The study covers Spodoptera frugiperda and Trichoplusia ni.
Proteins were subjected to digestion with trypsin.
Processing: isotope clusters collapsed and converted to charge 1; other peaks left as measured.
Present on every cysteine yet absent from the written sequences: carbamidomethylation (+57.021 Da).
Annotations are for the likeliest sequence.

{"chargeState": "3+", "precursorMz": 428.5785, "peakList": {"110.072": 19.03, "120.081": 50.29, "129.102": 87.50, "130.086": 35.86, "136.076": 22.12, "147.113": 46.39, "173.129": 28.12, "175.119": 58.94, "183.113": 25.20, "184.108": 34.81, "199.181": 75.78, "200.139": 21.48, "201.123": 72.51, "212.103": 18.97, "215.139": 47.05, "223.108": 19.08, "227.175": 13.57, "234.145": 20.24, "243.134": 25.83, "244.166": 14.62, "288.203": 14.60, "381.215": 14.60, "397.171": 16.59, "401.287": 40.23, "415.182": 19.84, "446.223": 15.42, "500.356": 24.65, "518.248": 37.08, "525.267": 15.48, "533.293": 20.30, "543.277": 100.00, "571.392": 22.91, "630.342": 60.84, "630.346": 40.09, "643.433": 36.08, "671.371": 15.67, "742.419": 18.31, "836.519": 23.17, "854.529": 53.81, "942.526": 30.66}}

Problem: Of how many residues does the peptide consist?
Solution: Number of residues: 12.

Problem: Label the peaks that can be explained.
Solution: 147.113 [y1], 446.223 [y4], 543.277 [y5], 671.371 [y6], 942.526 [y9], 243.134 [b2], 129.102 [y1-H2O], 130.086 [y1-NH3], 525.267 [y5-H2O], 215.139 [a2], 397.171 [int PPSD]

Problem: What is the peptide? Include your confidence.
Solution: LEVSLAKPPSDK
Estimated probability: 0.99

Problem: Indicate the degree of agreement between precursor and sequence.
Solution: A theoretical m/z of 428.5784 puts the error at +0.3 ppm.

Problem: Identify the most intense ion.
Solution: m/z 543.277 is due to y5, that is, the last 5 residues (PPSDK), charge 1+.

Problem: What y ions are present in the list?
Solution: y1, y4, y5, y6 and y9.

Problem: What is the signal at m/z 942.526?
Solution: At m/z 942.526: y9, corresponding to the last 9 residues (SLAKPPSDK), charge 1+.